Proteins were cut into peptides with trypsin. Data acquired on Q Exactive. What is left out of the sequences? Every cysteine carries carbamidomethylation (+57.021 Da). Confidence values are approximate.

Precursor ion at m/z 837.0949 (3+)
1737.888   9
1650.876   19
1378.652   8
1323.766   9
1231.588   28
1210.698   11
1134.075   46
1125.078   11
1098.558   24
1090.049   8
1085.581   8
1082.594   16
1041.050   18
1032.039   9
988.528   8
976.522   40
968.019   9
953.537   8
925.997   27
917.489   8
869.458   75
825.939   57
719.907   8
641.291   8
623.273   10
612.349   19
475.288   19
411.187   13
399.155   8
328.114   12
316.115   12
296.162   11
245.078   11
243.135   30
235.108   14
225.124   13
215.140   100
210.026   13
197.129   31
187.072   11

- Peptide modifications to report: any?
  The answer is no.

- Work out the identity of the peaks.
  {"y(4)": 475.288, "y(5) +H": 612.349, "y(8) +DLI": 953.537, "y(9) +E": 1082.594, "y(11) +LK": 1323.766, "y(12)^2+ +D": 719.907, "y(14) +PD": 1650.876, "y(14)^2+": 825.939, "y(15) +S": 1737.888, "y(15)^2+": 869.458, "y(16)^2+ +L": 925.997, "y(17)^2+ +T": 976.522, "y(18)^2+ +E": 1041.050, "y(19)^2+ +D": 1098.558, "y(20)^2+ +A": 1134.075, "b(2) +EI": 243.135, "y(16)-17^2+": 917.489, "y(17)-17^2+": 968.019, "y(18)-18^2+": 1032.039, "y(19)-17^2+": 1090.049, "y(20)-18^2+": 1125.078, "b(2)-18": 225.124, "b(3)-18": 296.162, "b(4)-18": 411.187, "a(2)": 215.140, "internal AD": 187.072, "internal DE": 245.078, "internal ADE": 316.115, "internal PDD": 328.114}

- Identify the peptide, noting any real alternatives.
  1) EIADETLSPDDLKEDLIHSLQK 99%